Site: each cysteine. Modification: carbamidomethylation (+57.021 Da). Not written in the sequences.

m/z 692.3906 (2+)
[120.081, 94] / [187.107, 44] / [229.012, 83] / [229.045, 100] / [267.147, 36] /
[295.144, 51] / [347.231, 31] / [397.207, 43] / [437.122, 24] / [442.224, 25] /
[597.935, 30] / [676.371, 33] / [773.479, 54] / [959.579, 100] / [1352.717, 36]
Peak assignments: 347.23 [y3], 773.48 [y7], 959.58 [y9]
Peptide: (-17.03)-QVDVSVELLASLK
Match probability: 0.90
Formula: C62H106N14O21
Share of listed intensity explained: 24%
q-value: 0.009
Protein: F-box only protein 41 (FBXO41, Q8TF61)
Protein positions: 275-287
Observed mass: 1382.767 Da

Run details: The material is from Homo sapiens. Enzymatic digestion was performed using trypsin. The instrument was Orbitrap Eclipse, and the fragmentation method was HCD.